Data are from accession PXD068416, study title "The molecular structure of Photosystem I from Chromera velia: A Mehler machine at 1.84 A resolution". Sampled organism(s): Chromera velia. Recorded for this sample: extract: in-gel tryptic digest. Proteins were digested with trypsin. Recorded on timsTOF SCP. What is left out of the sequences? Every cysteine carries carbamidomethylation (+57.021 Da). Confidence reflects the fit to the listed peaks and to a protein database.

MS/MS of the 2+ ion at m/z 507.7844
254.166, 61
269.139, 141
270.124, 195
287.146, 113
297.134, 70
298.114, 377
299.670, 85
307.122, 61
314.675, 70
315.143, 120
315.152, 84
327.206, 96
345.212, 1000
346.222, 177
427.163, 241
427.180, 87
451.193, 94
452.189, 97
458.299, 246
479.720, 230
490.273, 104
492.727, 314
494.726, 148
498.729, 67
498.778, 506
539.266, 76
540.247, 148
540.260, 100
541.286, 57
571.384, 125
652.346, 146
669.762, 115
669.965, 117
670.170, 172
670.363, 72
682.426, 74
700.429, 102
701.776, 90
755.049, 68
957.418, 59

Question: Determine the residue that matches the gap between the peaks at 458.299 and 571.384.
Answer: Taking the difference yields 113.085, in agreement with leucine or isoleucine (L/I), residue mass 113.084.

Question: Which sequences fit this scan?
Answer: QWELLPTK
Match confidence: 0.99

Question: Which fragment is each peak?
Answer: y3 = 345.212, parent-H2O^2+ = 498.778, b2-NH3 = 298.114, y4 = 458.299, b3-NH3 = 427.163, b4-NH3 = 540.247, b5-H2O = 652.346, y5 = 571.384, b2 = 315.143, a2 = 287.146, y6 = 700.429, y3-H2O = 327.206, b4-H2O = 539.266, y6-H2O = 682.426, b5 = 670.363, b2-H2O = 297.134

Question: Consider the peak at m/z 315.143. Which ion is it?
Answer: What appears at m/z 315.143 is b2, namely the first 2 residues (QW), charge 1+.

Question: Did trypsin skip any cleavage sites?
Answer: Count: 0.

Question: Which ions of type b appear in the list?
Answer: b2 and b5.